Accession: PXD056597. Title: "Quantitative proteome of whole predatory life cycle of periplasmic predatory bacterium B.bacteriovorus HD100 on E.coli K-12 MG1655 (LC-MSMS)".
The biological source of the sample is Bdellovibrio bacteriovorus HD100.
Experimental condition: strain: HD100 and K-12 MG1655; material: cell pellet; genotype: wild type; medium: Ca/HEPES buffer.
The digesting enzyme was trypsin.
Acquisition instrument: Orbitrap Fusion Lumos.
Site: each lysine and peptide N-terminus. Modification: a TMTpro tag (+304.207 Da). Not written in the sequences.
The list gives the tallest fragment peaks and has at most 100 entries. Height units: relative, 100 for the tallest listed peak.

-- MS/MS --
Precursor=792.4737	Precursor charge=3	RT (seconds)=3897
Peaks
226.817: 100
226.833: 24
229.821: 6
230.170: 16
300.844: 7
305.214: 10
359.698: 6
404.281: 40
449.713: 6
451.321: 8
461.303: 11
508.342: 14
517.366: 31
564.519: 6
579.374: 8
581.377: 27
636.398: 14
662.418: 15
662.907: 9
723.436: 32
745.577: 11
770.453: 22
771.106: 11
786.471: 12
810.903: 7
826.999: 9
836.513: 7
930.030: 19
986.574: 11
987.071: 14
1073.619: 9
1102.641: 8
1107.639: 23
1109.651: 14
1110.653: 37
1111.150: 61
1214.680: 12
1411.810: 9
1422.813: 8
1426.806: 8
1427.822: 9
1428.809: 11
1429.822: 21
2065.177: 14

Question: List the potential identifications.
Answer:
  VLPKDYTNISGAGK	99%

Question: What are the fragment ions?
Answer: 305.214 = tag ion, 404.281 = b1, 451.321 = y1, 508.342 = y2, 517.366 = b2, 579.374 = y3, 581.377 = b5 2+, 636.398 = y4, 662.907 = b6 2+, 723.436 = y5, 770.453 = b8 2+, 786.471 = precursor-H2O 3+, 826.999 = b9 2+, 836.513 = y6, 930.030 = y12 2+, 986.574 = y13 2+, 987.071 = y13 2+ iso1, 1214.680 = y9